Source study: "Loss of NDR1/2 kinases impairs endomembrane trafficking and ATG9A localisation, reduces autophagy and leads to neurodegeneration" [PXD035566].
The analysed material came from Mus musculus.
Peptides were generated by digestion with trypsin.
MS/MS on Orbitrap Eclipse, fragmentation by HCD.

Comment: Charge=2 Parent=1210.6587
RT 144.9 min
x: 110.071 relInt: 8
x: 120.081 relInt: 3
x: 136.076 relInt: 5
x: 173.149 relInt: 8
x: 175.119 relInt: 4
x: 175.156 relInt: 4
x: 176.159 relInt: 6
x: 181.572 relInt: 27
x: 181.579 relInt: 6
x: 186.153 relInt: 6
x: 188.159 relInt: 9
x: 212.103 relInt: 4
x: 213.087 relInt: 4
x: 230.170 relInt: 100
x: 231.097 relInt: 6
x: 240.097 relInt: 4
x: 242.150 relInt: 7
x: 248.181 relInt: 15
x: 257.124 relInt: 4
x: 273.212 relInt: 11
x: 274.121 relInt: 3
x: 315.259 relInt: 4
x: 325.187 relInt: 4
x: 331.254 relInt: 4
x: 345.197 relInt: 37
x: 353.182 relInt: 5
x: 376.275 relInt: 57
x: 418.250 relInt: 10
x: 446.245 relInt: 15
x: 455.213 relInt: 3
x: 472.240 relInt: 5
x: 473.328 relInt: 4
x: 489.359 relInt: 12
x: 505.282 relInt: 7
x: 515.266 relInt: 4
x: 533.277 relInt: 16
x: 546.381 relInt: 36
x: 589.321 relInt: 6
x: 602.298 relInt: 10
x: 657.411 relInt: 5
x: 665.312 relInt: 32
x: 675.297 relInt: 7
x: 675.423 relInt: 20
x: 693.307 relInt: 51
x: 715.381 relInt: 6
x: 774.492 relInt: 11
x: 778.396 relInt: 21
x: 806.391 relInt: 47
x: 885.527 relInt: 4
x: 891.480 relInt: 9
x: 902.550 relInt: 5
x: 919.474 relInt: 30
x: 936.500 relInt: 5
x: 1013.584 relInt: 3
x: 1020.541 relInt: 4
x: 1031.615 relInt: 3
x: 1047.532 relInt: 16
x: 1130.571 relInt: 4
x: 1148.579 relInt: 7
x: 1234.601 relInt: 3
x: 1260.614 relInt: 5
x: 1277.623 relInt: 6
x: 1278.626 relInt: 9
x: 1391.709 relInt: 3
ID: [+229.1629]-DTSC[+57.0215]LLQTELQQVEGLK[+229.1629] - confident, 99%
Modified residues: a TMT 6/10/11-plex tag on the N-terminus, carbamidomethylation on C4 and a TMT 6/10/11-plex tag on K17
Calculated monoisotopic mass: 2419.3034 Da
Mass error: -0.2 ppm
Source protein: RUN and FYVE domain-containing protein 1 (Rufy1, Q8BIJ7)
Position in protein: 574-590
Organism: Mus musculus
Annotated peaks:
376.275	y1
489.359	y2
546.381	y3
675.423	y4
774.492	y5
902.550	y6
345.197	b1
446.245	b2
533.277	b3
693.307	b4
806.391	b5
919.474	b6
1047.532	b7
1148.579	b8
1277.623	b9
657.411	y4-18
885.527	y6-17
1013.584	y7-17
515.266	b3-18
675.297	b4-18
1130.571	b8-18
418.250	a2
505.282	a3
665.312	a4
778.396	a5
891.480	a6
213.087	internal-TE-18
231.097	internal-TE
242.150	internal-LQ
257.124	internal-QQ
274.121	internal-C[+57.0215]L
472.240	internal-LQTE
230.170	whole tag
1278.626	b9 M+1